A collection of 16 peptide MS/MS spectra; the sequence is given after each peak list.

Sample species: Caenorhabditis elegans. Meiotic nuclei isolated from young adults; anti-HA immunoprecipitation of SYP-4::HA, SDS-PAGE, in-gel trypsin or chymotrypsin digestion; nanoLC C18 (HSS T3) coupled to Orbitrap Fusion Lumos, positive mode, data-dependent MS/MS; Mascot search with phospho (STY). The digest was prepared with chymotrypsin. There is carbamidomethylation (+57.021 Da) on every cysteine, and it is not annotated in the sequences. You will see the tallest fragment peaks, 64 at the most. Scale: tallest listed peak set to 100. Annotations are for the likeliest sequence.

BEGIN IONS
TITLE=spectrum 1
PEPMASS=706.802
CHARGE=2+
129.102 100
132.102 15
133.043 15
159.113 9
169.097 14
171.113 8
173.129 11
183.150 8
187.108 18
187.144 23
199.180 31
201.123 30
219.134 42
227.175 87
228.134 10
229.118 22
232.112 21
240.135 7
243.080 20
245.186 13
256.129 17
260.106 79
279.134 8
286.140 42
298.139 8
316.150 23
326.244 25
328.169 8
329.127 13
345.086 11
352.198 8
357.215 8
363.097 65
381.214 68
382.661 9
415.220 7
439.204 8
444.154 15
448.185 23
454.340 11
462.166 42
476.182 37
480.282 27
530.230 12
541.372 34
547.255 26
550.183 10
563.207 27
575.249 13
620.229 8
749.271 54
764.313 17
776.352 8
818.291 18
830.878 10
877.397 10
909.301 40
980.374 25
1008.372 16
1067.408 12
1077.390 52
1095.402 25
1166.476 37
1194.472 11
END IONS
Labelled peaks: 132.102: y1 +L | 219.134: y2 +S | 448.185: b3 +RMC | 563.207: b4 +D | 620.229: b5 +G | 749.271: b6 +E | 909.301: b7 +C | 1008.372: b8 +V | 1095.402: b9 +S | 1194.472: b10 +V | 201.123: y2-18 | 1077.390: b9-18 | 980.374: a8 | 1067.408: a9 | 1166.476: a10 | 476.182: ECVS internal | 133.043: imm. C(cam)
Shortlist:
1. RMCDGECVSVSL 99%

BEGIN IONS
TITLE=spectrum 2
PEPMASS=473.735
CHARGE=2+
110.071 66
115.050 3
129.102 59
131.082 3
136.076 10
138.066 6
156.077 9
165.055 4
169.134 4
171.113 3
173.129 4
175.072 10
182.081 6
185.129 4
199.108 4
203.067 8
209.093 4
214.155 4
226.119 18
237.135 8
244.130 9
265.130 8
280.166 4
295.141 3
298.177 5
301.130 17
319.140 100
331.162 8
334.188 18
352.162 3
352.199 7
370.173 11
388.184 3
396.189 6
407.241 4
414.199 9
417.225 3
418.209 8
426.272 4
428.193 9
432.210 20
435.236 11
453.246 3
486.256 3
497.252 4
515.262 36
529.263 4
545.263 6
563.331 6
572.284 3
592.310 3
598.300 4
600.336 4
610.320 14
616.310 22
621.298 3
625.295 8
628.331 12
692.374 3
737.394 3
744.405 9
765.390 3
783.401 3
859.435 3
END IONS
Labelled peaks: 182.081: y1 +Y | 319.140: y2 +H | 418.209: y3 +V | 515.262: y4 +P | 616.310: y5 +T | 744.405: y6 +K | 859.435: y7 +D | 203.067: b2 +SD | 331.162: b3 +K | 432.210: b4 +T | 529.263: b5 +P | 628.331: b6 +V | 765.390: b7 +H | 301.130: y2-18 | 497.252: y4-18 | 598.300: y5-18 | 414.199: b4-18 | 610.320: b6-18 | 175.072: a2 | 600.336: a6 | 737.394: a7 | 171.113: TP-28 internal | 199.108: TP internal | 237.135: VH internal | 244.130: DK internal | 280.166: TPV-18 internal | 298.177: TPV internal | 334.188: PVH internal | 426.272: KTPV internal | 435.236: TPVH internal | 110.071: imm. H | 136.076: imm. Y
Shortlist:
1. SDKTPVHY 99%

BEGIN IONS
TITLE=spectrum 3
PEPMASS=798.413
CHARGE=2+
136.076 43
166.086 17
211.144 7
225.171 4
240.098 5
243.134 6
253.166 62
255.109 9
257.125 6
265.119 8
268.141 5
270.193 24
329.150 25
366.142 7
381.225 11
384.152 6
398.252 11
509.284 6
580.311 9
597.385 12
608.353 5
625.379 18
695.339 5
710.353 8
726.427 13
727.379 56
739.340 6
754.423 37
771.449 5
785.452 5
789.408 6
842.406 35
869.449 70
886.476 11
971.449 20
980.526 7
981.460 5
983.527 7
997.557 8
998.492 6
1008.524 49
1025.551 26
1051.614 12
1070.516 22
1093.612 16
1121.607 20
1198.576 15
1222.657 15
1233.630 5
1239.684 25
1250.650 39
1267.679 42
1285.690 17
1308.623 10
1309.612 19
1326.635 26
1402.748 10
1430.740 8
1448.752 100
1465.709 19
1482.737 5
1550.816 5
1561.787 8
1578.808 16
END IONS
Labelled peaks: 166.086: y1 +F | 329.150: y2 +Y | 727.379: y5 +RLE | 842.406: y6 +D | 971.449: y7 +E | 1070.516: y8 +V | 1198.576: y9 +Q | 1326.635: y10 +Q | 1482.737: y11 +R | 270.193: b2 +LR | 398.252: b3 +Q | 625.379: b5 +QV | 754.423: b6 +E | 869.449: b7 +D | 1025.551: b8 +R | 1267.679: b10 +LE | 1430.740: b11 +Y | 710.353: y5-17 | 1308.623: y10-18 | 1309.612: y10-17 | 1465.709: y11-17 | 253.166: b2-17 | 381.225: b3-17 | 509.284: b4-17 | 608.353: b5-17 | 1008.524: b8-17 | 1121.607: b9-17 | 1250.650: b10-17 | 597.385: a5 | 726.427: a6 | 997.557: a8 | 1239.684: a10 | 1402.748: a11 | 789.408: p-18(2+) | 243.134: LE internal | 257.125: QQ internal | 136.076: imm. Y
Shortlist:
1. LRQQVEDRLEYF 99%

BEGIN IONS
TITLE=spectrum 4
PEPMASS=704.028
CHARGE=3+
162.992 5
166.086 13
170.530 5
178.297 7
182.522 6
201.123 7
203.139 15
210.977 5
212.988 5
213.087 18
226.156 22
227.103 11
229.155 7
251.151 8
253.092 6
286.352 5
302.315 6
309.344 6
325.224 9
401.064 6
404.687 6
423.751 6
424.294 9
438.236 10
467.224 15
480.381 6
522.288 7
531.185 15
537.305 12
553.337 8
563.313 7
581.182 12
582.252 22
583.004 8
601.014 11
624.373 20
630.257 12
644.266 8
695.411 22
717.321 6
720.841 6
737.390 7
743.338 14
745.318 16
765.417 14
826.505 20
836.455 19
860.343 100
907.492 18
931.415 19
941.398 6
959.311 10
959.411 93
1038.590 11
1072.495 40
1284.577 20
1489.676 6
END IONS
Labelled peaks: 203.139: y2 +AL | 826.505: y8 | 1038.590: y10 +PD | 467.224: b4 | 582.252: b5 +D | 745.318: b6 +Y | 860.343: b7 +D | 959.411: b8 +V | 1072.495: b9 +I | 1284.577: b11 +PD | 941.398: b8-18 | 717.321: a6 | 931.415: a8 | 213.087: PD internal | 226.156: PK internal | 251.151: LH internal | 253.092: HD internal | 325.224: PKV internal | 424.294: PKVV internal | 438.236: PDPK internal | 531.185: HDYD internal | 537.305: PDPKV internal | 553.337: PKVVE internal | 624.373: PKVVEA internal
Shortlist:
1. SELHDYDVIPDPKVVEAAL 90%

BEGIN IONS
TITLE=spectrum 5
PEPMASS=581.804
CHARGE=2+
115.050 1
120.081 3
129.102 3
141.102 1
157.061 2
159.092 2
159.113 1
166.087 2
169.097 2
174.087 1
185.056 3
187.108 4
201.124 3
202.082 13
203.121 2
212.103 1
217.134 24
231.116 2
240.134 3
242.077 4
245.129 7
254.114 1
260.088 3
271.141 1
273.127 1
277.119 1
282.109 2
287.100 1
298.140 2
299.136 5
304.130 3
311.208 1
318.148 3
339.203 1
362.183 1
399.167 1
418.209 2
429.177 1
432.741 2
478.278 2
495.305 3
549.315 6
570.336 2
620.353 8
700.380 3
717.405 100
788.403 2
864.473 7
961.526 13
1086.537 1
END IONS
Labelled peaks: 166.087: y1 +F | 478.278: y4 +VRG | 549.315: y5 +A | 620.353: y6 +A | 717.405: y7 +P | 864.473: y8 +F | 432.741: y8(2+) | 961.526: y9 +P | 202.082: b2 +SN | 299.136: b3 +P | 362.183: y3-17 | 700.380: y7-17 | 185.056: b2-17 | 282.109: b3-17 | 429.177: b4-17 | 174.087: a2 | 271.141: a3 | 141.102: PA-28 internal | 169.097: PA internal | 212.103: NP internal | 217.134: PF-28 internal | 240.134: PAA internal | 245.129: PF internal | 339.203: PAAV internal | 495.305: PAAVR internal | 120.081: imm. F
Shortlist:
1. SNPFPAAVRGF 99%

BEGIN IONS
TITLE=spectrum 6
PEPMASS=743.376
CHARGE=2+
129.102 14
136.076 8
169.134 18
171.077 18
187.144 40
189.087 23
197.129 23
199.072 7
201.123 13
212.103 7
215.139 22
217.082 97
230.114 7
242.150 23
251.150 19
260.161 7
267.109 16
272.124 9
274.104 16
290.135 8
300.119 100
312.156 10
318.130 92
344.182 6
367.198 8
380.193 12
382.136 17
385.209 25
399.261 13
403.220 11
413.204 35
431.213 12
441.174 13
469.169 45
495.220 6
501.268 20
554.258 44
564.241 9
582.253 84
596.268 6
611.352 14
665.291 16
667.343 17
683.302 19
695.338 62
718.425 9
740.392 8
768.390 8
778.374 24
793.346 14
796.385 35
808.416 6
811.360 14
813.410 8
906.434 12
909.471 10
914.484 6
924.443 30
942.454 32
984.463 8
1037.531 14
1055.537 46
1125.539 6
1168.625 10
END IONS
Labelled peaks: 260.161: y2 +QL | 611.352: y5 +HLT | 740.392: y6 +E | 942.454: y8 +SD | 1055.537: y9 +L | 1168.625: y10 +I | 217.082: b2 +TD | 318.130: b3 +T | 431.213: b4 +I | 1125.539: b10 | 242.150: y2-18 | 344.182: y3-17 | 924.443: y8-18 | 1037.531: y9-18 | 199.072: b2-18 | 300.119: b3-18 | 413.204: b4-18 | 189.087: a2 | 290.135: a3 | 403.220: a4 | 380.193: EHL internal | 382.136: DEH internal | 469.169: SDEH internal | 495.220: DEHL internal
Shortlist:
1. TDTILSDEHLTQL 99%

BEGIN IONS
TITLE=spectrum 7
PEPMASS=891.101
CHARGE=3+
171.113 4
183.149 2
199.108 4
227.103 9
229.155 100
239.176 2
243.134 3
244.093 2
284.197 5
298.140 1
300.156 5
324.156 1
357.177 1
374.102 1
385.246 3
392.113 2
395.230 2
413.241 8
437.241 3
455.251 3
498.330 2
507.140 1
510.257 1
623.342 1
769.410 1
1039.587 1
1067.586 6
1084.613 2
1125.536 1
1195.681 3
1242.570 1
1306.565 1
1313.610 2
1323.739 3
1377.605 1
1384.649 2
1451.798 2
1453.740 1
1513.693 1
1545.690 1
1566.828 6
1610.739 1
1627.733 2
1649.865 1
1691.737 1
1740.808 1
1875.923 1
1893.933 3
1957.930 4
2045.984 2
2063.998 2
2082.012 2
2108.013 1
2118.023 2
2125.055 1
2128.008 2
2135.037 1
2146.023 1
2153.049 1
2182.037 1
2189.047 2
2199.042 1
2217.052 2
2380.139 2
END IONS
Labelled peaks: 229.155: y2 +PL | 455.251: y4 +PE | 171.113: b2 +IG | 284.197: b3 +L | 413.241: b4 +E | 769.410: b7 +LNE | 1067.586: b10 +AAR | 1195.681: b11 +K | 1323.739: b12 +Q | 1451.798: b13 +Q | 1566.828: b14 +D | 1957.930: b17 +M(ox)ED | 2146.023: b19 +ST | 2217.052: b20 +A | 437.241: y4-18 | 395.230: b4-18 | 623.342: b6-17 | 1649.865: b15-64 | 1893.933: b17-64 | 2082.012: b19-64 | 2128.008: b19-18 | 2153.049: b20-64 | 2199.042: b20-18 | 385.246: a4 | 1039.587: a10 | 2118.023: a19 | 2189.047: a20 | 199.108: PE-28 internal | 227.103: PE internal | 243.134: LE internal | 244.093: NE internal | 298.140: APE internal | 300.156: GLE internal | 324.156: PEP internal | 357.177: ELN internal | 374.102: DM(ox)E-18 internal | 392.113: DM(ox)E internal | 507.140: DM(ox)ED internal
Shortlist:
1. IGLELNEAARKQQDM(ox)EDSTAPEPL 99%

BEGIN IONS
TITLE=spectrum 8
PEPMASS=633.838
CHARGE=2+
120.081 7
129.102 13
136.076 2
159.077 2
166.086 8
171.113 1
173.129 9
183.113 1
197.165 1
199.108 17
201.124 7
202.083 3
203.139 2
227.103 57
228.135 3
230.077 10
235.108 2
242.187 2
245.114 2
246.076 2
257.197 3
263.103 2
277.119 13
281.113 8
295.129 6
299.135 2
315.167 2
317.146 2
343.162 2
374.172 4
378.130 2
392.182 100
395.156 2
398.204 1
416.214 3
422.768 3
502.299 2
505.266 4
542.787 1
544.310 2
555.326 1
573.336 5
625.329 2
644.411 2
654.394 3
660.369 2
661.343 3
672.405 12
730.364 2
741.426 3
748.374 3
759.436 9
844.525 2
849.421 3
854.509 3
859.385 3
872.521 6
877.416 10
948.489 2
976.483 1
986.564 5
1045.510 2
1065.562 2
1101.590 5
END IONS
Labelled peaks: 166.086: y1 +F | 281.113: y2 +D | 395.156: y3 +N | 257.197: b2 +KK | 502.299: b5 +SGT | 573.336: b6 +A | 672.405: b7 +V | 759.436: b8 +S | 872.521: b9 +L | 986.564: b10 +N | 1101.590: b11 +D | 263.103: y2-18 | 378.130: y3-17 | 555.326: b6-18 | 654.394: b7-18 | 741.426: b8-18 | 854.509: b9-18 | 542.787: b11-17(2+) | 644.411: a7 | 844.525: a9 | 625.329: p-17(2+) | 315.167: SLN internal | 317.146: SGTA internal | 343.162: LND internal | 120.081: imm. F
Shortlist:
1. KKSGTAVSLNDF 99%

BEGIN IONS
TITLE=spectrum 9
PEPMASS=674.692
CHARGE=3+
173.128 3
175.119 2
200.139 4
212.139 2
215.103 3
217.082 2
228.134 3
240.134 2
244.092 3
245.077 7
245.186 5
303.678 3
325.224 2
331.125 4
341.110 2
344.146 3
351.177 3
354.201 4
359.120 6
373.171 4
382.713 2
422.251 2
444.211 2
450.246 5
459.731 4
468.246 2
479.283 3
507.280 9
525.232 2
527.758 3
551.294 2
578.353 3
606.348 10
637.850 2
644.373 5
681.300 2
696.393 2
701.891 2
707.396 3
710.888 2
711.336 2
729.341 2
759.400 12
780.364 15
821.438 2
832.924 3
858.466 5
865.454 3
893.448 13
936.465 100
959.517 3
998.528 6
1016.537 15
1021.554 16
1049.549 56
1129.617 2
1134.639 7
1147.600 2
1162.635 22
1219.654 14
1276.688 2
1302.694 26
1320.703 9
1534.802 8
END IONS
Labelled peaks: 245.186: y2 +LL | 507.280: b5 | 606.348: b6 +V | 303.678: b6(2+) | 707.396: b7 +T | 354.201: b7(2+) | 382.713: b8(2+) +G | 821.438: b9 +G | 936.465: b10 +D | 1049.549: b11 +I | 1162.635: b12 +I | 1219.654: b13 +G | 1320.703: b14 +T | 1534.802: b16 +VD | 459.731: b10-18(2+) | 1302.694: b14-18 | 479.283: a5 | 578.353: a6 | 1021.554: a11 | 1134.639: a12 | 200.139: NL-28 internal | 215.103: VD internal | 217.082: DE-28 internal | 228.134: NL internal | 244.092: EN internal | 245.077: DE internal | 331.125: TGGD internal | 341.110: DEN-18 internal | 344.146: VDE internal | 351.177: VGGH internal | 359.120: DEN internal | 373.171: GTVD internal
Shortlist:
1. RVGGHVTGGDIIGTVDENLL 99%

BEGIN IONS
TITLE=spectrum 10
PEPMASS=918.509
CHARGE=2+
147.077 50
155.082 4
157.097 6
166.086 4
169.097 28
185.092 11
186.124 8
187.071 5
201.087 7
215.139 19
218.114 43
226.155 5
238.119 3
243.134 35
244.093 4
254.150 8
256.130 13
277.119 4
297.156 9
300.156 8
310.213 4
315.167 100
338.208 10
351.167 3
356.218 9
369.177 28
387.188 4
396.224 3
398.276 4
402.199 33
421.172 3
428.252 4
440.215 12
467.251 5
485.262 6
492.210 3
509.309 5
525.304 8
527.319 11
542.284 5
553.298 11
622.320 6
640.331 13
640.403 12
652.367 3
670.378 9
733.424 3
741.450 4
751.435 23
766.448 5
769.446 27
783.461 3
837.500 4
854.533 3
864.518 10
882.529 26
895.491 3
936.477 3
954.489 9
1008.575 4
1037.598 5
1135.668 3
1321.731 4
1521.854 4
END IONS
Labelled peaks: 147.077: y1 +Q | 218.114: y2 +A | 315.167: y3 +P | 402.199: y4 +S | 954.489: y10 | 243.134: b2 +EL | 356.218: b3 +L | 485.262: b4 +E | 542.284: b5 +G | 670.378: b6 +K | 769.446: b7 +V | 882.529: b8 +L | 1135.668: b11 +PGV | 1321.731: b13 +DA | 1521.854: b15 +LS | 201.087: y2-17 | 297.156: y3-18 | 936.477: y10-18 | 338.208: b3-18 | 467.251: b4-18 | 652.367: b6-18 | 751.435: b7-18 | 864.518: b8-18 | 215.139: a2 | 741.450: a7 | 854.533: a8 | 155.082: PG internal | 157.097: GV internal | 169.097: PA internal | 185.092: SP internal | 186.124: GK internal | 187.071: EG internal | 238.119: SPA-18 internal | 254.150: PGV internal | 256.130: SPA internal | 300.156: LEG internal | 310.213: VLP internal | 369.177: PGVD internal | 387.188: DALS internal | 398.276: GKVL internal | 428.252: LEGK internal | 440.215: PGVDA internal | 553.298: PGVDAL internal
Shortlist:
1. ELLEGKVLPGVDALSPAQ 99%

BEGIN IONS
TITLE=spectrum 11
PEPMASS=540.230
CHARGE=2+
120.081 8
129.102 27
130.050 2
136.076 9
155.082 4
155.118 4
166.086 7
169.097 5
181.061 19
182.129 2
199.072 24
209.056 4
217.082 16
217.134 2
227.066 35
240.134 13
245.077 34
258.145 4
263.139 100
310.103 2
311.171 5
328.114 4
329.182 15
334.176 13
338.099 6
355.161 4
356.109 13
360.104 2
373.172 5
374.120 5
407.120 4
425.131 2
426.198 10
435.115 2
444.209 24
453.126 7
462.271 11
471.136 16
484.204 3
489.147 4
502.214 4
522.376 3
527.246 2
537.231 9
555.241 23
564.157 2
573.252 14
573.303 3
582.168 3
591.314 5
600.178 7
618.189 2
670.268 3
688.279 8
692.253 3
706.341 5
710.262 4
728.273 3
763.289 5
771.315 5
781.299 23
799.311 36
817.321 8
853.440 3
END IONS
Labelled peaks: 166.086: y1 +F | 263.139: y2 +P | 334.176: y3 +A | 462.271: y4 +K | 591.314: y5 +E | 706.341: y6 +D | 245.077: b2 +ED | 374.120: b3 +E | 489.147: b4 +D | 618.189: b5 +E | 817.321: b7 +KA | 573.303: y5-18 | 227.066: b2-18 | 356.109: b3-18 | 471.136: b4-18 | 600.178: b5-18 | 728.273: b6-18 | 799.311: b7-18 | 217.082: a2 | 169.097: AP internal | 240.134: EK-18 internal | 258.145: EK internal | 311.171: EKA-18 internal | 329.182: EKA internal | 355.161: DEK-18 internal | 360.104: DED internal | 373.172: DEK internal | 444.209: DEKA internal | 502.214: EDEK internal | 120.081: imm. F
Shortlist:
1. EDEDEKAPF 99%

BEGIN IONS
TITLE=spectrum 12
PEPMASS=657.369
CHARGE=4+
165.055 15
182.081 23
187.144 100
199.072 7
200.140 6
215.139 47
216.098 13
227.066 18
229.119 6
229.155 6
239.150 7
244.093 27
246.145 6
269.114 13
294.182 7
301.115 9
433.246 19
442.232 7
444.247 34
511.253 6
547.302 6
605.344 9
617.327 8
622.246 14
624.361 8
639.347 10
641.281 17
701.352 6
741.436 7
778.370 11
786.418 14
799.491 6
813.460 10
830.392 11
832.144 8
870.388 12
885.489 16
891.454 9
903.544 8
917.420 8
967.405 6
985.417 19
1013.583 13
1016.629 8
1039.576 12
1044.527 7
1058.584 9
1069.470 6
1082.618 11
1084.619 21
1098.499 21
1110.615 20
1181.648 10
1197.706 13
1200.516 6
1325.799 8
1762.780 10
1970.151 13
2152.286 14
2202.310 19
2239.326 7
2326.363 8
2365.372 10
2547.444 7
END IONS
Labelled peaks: 182.081: y1 +Y | 511.253: y4 +NSK | 639.347: y5 +K | 786.418: y6 +F | 885.489: y7 +V | 1013.583: y8 +K | 1084.619: y9 +A | 1197.706: y10 +I | 1325.799: y11 +K | 2152.286: y18 | 2239.326: y19 +S | 2326.363: y20 +S | 244.093: b2 +DQ | 301.115: b3 +G | 2365.372: y21-18 | 227.066: b2-17 | 216.098: a2
Shortlist:
1. DQGSSSEKIQKLKIAKVFKNSKY 99%

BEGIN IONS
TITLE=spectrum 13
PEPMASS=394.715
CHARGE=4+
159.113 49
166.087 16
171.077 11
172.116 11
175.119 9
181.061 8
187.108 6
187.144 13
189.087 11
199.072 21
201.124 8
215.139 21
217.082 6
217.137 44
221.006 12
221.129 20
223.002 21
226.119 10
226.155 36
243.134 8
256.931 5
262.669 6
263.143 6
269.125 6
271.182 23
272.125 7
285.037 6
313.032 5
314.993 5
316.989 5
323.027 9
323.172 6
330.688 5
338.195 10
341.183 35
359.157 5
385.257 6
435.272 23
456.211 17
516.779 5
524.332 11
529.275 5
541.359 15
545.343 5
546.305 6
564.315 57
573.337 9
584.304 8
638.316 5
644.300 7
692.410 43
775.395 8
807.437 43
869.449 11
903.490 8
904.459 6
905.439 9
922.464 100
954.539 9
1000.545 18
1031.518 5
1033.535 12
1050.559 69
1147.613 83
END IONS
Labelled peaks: 166.087: y1 +F | 435.272: y3 +RL | 564.315: y4 +E | 692.410: y5 +K | 807.437: y6 +D | 922.464: y7 +D | 1050.559: y8 +K | 1147.613: y9 +P | 243.134: b2 +LE | 546.305: y4-18 | 338.195: y5-17(2+) | 904.459: y7-18 | 905.439: y7-17 | 1033.535: y8-17 | 516.779: y8-18(2+) | 215.139: a2 | 159.113: SV-28 internal | 187.108: SV internal | 189.087: ES-28 internal | 199.072: ES-18 internal | 217.082: ES internal | 226.155: PK internal | 341.183: PKD internal | 359.157: KDD internal | 456.211: PKDD internal | 529.275: DKER internal | 584.304: PKDDK internal
Shortlist:
1. LESVPKDDKERLF 99%

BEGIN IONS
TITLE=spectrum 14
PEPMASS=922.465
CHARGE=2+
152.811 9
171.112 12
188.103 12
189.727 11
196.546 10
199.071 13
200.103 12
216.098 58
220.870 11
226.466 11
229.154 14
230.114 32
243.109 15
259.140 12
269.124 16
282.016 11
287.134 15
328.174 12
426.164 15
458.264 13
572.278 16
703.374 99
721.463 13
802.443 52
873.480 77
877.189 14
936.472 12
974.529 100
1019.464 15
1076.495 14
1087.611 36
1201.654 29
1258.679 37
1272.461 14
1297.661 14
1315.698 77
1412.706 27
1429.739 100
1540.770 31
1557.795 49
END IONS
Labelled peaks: 703.374: y6 | 802.443: y7 +V | 873.480: y8 +A | 974.529: y9 +T | 1087.611: y10 +L | 1201.654: y11 +N | 1258.679: y12 +G | 1315.698: y13 +G | 1429.739: y14 +N | 1557.795: y15 +Q | 216.098: b2 +NT | 287.134: b3 +A | 1412.706: y14-17 | 1540.770: y15-17 | 199.071: b2-17 | 269.124: b3-18 | 188.103: a2 | 259.140: a3 | 171.112: AV internal | 200.103: AQ internal | 243.109: QN internal
Shortlist:
1. NTAQNGGNLTAVSNRDVL 99%

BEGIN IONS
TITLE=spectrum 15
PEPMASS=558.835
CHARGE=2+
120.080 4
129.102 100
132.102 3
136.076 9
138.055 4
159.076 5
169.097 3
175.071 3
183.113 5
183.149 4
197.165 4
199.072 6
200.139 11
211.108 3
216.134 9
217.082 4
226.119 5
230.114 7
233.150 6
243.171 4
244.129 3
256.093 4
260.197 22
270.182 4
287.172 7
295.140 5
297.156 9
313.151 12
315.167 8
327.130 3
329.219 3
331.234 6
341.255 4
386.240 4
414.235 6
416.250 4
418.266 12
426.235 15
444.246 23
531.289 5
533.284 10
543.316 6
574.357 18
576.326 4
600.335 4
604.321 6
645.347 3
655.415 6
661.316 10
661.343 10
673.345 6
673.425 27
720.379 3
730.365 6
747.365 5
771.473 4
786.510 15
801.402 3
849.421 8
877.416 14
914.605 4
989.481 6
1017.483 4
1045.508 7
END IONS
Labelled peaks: 132.102: y1 +L | 260.197: y2 +K | 331.234: y3 +A | 418.266: y4 +S | 574.357: y6 +GV | 673.425: y7 +V | 786.510: y8 +I | 914.605: y9 +K | 444.246: b4 | 543.316: b5 +V | 600.335: b6 +G | 243.171: y2-17 | 655.415: y7-18 | 313.151: b3-18 | 426.235: b4-18 | 175.071: a2 | 416.250: a4 | 226.119: GVS-18 internal | 244.129: GVS internal | 270.182: IVG internal | 287.172: SAK internal | 315.167: GVSA internal | 329.219: SKI internal | 341.255: KIV internal | 386.240: VSAK internal
Shortlist:
1. DSKIVGVSAKL 99%

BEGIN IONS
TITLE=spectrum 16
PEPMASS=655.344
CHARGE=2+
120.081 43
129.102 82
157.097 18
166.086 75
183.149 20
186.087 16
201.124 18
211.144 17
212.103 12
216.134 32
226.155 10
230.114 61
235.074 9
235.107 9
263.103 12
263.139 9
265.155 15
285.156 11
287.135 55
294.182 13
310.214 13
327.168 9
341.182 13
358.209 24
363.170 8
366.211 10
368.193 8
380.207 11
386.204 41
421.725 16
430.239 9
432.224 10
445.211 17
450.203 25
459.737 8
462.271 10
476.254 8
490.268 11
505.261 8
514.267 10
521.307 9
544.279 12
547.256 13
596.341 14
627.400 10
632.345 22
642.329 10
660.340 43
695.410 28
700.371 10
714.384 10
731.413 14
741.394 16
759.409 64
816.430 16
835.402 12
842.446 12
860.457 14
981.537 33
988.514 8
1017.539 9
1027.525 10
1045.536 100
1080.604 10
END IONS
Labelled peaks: 166.086: y1 +F | 265.155: y2 +V | 216.134: b2 +SK | 363.170: b3 +M(ox) | 450.203: b4 +S | 547.256: b5 +P | 660.340: b6 +I | 759.409: b7 +V | 380.207: b7(2+) | 860.457: b8 +T | 988.514: b9 +Q | 1045.536: b10 +G | 432.224: y4-18 | 632.345: y6-18 | 386.204: b4-64 | 596.341: b6-64 | 642.329: b6-18 | 695.410: b7-64 | 741.394: b7-18 | 842.446: b8-18 | 421.725: b8-18(2+) | 981.537: b10-64 | 1027.525: b10-18 | 514.267: b10-18(2+) | 1080.604: b11-64 | 731.413: a7 | 1017.539: a10 | 129.102: GV-28 internal | 157.097: GV internal | 183.149: PI-28 internal | 186.087: QG internal | 201.124: VT internal | 211.144: PI internal | 212.103: TQ-18 internal | 230.114: TQ internal | 235.074: M(ox)S internal | 285.156: QGV internal | 287.135: TQG internal | 310.214: PIV internal | 445.211: M(ox)SPI internal | 120.081: imm. F
Shortlist:
1. SKM(ox)SPIVTQGVF 99%